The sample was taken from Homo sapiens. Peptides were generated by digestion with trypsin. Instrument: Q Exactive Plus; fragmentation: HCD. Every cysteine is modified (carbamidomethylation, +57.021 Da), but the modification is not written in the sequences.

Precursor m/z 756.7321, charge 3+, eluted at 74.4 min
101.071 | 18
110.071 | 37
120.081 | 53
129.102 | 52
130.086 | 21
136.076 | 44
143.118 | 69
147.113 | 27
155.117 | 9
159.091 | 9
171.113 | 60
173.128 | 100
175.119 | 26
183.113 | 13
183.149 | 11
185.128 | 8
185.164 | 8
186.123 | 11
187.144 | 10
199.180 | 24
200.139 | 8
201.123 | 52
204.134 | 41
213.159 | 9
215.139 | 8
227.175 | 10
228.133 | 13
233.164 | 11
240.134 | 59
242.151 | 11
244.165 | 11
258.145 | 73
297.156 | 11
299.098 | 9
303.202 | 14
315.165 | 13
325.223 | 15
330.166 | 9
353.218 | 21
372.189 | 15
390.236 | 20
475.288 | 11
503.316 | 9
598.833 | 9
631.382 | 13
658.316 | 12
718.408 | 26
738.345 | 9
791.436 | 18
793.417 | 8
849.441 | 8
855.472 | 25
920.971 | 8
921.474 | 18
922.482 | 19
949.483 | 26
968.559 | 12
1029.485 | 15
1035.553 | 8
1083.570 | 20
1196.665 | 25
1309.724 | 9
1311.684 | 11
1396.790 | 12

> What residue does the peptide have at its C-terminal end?
The residue is lysine (K).

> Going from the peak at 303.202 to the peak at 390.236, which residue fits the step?
The peaks are 87.034 apart, matching serine (S) with residue mass 87.032.

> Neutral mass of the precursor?
The expression (m/z − 1.00728) × 3 evaluates to 2267.174 Da.

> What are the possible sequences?
* GLSLGGSDGGASILDLHSGALSVGK: very strong

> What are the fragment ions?
147.113: y1, 204.134: y2, 303.202: y3, 390.236: y4, 503.316: y5, 631.382: y7, 718.408: y8, 855.472: y9, 968.559: y10, 1083.570: y11, 1196.665: y12, 598.833: y12^2, 1309.724: y13, 1396.790: y14, 791.436: y17^2, 920.971: y20^2, 949.483: y21^2, 171.113: b2, 258.145: b3, 129.102: y1-18, 130.086: y1-17, 186.123: y2-18, 240.134: b3-18, 353.218: b4-18, 143.118: a2, 173.128: int LS-28, 183.113: int LS-18, 185.128: int AL, 199.180: int IL-28, 201.123: int LS, 227.175: int IL, 228.133: int LGG, 242.151: int GAL, 315.165: int SLGG, 110.071: Imm-H, 921.474: y20^2+i

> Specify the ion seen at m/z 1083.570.
For m/z 1083.570, the assignment is y11: the last 11 residues (DLHSGALSVGK), charge 1+.

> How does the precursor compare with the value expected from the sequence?
By calculation the m/z is 756.7325, which means an error of -0.6 ppm.

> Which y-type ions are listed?
y1, y2, y3, y4, y5, y7, y8, y9, y10, y11, y12, y13, y14, y17, y20 and y21.